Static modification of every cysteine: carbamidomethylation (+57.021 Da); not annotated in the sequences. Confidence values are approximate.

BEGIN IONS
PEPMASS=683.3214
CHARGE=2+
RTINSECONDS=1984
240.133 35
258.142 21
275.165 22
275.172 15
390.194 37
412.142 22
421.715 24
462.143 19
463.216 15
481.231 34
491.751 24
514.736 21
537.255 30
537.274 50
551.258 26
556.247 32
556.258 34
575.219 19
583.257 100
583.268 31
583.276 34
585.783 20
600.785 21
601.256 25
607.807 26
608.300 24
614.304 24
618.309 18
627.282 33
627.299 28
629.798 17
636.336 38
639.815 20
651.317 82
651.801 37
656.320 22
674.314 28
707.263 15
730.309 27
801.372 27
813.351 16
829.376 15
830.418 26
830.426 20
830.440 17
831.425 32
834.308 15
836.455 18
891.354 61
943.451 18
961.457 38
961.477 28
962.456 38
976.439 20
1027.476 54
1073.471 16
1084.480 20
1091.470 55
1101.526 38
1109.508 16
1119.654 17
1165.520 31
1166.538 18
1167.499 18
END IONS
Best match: SIGM[Oxidation]MGHVFDQK - almost certain, 99%
Modified residues: oxidation on M4
Formula: C58H92N16O18S2
Calculated mass: 1364.6217 Da
Error: +4.8 ppm
Bonds covered: 9 of 11
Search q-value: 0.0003
Protein match: ATP citrate synthase (NEF87_000072, A0ABY6HJT3)
Location: 582-593
Stretches of unproven order: G6-H7, Q11-K12
What each peak is: 583.257 = y10^2, 651.317 = p-CH4SO^2, 1091.470 = b10, 1027.476 = b10-CH4SO, 537.274 = y4, 636.336 = y5, 961.457 = y8, 962.456 = y8 iso1, 390.194 = y3, 240.133 = b3-H2O, 481.231 = y8^2, 1165.520 = y10, 674.314 = p-H2O^2, 801.372 = a8, 730.309 = b7, 830.418 = y7, 607.807 = y11-CH4SO^2, 551.258 = y10-CH4SO^2, 601.256 = b11-H2O^2, 258.142 = b3, 639.815 = y11^2, 976.439 = b9, 943.451 = y8-H2O, 1073.471 = b10-H2O, 829.376 = b8, 275.172 = y2

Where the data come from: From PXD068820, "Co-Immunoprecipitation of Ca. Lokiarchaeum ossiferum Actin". Sample organism: Candidatus Lokiarchaeum ossiferum. Sample conditions: material: formaldehyde-crosslinked cell lysate; treatment: IgG beads (control); extract: immunoprecipitation, on-bead digest. Protein digestion was performed with trypsin. Instrument | timsTOF HT.